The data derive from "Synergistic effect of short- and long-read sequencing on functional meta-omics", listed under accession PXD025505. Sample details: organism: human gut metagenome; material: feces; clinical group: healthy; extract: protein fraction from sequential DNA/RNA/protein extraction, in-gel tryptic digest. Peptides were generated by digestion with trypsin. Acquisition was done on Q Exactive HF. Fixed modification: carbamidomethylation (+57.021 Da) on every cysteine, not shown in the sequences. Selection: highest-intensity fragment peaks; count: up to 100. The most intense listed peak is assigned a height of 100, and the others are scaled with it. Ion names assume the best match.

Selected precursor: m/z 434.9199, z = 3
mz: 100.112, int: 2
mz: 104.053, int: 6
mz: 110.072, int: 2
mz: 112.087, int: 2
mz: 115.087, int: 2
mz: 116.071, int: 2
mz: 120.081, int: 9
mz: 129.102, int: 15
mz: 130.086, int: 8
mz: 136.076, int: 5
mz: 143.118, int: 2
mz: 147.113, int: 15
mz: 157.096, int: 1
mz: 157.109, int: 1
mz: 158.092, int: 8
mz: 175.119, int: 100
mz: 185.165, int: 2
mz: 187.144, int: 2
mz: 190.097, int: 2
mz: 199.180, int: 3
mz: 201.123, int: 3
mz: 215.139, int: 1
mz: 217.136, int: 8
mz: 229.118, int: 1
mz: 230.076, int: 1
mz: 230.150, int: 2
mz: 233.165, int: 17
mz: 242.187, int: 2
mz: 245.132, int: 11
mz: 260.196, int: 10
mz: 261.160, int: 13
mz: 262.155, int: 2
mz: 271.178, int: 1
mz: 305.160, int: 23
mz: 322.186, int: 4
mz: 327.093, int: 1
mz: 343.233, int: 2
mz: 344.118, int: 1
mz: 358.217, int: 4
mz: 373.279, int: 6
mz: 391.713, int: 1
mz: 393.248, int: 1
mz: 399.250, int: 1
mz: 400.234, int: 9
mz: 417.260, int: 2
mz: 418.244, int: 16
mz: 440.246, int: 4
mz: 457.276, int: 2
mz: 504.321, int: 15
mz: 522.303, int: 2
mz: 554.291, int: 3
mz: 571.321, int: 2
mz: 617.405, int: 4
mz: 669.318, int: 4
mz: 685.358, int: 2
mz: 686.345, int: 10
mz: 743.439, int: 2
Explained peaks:
104.053: imm. M
129.102: y(1)-18
130.086: y(1)-17
147.113: y(1)
187.144: y(3)(2+)
230.150: b(2)
242.187: y(2)-18
260.196: y(2)
343.233: b(3)
344.118: int NND
358.217: int IML
373.279: y(3)
440.246: b(4)-17
457.276: b(4)
504.321: y(4)
554.291: b(5)-17
571.321: b(5)
617.405: y(5)
669.318: b(6)-17
686.345: b(6)
Peptide call: KTLNNDIMLIK
Confidence: 0.99
Intensity explained: 30%